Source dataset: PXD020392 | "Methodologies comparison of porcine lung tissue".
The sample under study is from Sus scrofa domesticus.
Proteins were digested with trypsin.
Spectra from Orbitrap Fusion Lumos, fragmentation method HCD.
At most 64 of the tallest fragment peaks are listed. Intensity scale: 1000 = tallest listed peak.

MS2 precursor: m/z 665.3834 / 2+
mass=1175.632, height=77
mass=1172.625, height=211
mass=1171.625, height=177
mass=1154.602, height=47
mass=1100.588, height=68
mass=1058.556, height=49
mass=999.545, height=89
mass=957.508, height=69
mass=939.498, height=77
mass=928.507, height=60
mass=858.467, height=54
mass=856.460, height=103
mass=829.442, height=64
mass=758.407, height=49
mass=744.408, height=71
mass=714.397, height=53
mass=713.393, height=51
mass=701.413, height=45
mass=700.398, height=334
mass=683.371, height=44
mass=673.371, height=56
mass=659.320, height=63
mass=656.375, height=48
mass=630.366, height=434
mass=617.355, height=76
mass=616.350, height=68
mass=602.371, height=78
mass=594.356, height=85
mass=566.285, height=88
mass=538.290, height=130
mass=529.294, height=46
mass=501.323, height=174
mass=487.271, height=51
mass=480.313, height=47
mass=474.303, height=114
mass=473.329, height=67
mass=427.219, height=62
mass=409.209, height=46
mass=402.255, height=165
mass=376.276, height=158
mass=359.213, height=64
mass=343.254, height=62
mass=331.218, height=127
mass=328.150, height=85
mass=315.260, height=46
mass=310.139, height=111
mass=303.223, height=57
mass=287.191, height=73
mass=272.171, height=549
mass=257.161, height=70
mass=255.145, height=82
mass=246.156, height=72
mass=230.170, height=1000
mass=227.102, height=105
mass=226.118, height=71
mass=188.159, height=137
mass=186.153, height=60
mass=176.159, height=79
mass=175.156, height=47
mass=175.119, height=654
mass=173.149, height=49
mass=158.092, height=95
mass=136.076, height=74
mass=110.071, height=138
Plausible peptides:
#1 (tmt)-TAVEPETVVR (prob. 99%)
Mods: a TMT 6/10/11-plex tag on the N-terminus
Monoisotopic mass: 1328.7503 Da
Precursor error: +1.5 ppm
Bonds covered: 7 of 9
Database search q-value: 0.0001
Precursor neutral mass: 1328.752 Da
Residues whose order the peaks leave open: P5-E6
Fragment ions: 175.119 is y(1) | 474.303 is y(4) | 700.398 is y(6) | 829.442 is y(7) | 928.507 is y(8) | 999.545 is y(9) | 331.218 is b(1) | 402.255 is b(2) | 501.323 is b(3) | 630.366 is b(4) | 856.460 is b(6) | 957.508 is b(7) | 158.092 is y(1)-NH3 | 257.161 is y(2)-NH3 | 683.371 is y(6)-NH3 | 939.498 is b(7)-H2O | 303.223 is a(1) | 473.329 is a(3) | 602.371 is a(4) | 656.375 is p-H2O²⁺ | 310.139 is int PET-H2O | 328.150 is int PET | 427.219 is int PETV | 230.170 is whole tag